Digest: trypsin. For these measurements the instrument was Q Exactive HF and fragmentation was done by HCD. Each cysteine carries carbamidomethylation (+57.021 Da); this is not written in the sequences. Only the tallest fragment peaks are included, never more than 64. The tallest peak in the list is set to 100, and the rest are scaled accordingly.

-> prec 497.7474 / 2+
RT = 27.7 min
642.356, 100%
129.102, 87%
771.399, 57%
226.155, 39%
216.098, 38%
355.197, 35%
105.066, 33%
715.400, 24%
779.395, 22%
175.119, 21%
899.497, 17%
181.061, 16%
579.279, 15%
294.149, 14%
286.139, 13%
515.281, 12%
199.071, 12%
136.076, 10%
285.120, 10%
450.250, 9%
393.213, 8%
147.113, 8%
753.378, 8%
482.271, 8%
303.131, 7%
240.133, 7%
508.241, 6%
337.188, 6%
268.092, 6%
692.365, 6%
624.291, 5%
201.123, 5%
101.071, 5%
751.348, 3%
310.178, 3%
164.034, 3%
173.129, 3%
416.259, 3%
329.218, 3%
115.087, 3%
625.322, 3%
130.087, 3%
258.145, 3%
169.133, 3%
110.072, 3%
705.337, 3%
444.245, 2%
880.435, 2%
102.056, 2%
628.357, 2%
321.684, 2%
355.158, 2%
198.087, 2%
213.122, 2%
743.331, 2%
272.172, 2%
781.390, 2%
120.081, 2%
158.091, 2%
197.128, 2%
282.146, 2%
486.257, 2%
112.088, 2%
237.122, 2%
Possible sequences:
1. SQSIADVM[Oxidation]K	99%
PTMs: oxidation on M8
Molecular formula: C40H71N11O16S
Theoretical neutral mass: 993.4801 Da
Error: +0.2 ppm
Bond coverage: 7 of 8
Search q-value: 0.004
Precursor neutral mass: 993.480 Da
Residues the ladder does not order: S1-Q2
Peak identities:
ion	m/z
y1	147.113
y2	294.149
y3	393.213
y4	508.241
y5	579.279
y6	692.365
y7	779.395
b2	216.098
b3	303.131
y1-H2O	129.102
y1-NH3	130.087
y3-CH4SO	329.218
y4-CH4SO	444.245
y5-CH4SO	515.281
y7-CH4SO	715.400
b2-H2O	198.087
b2-NH3	199.071
b3-H2O	285.120
ADV internal	286.139
Imm-Q	101.071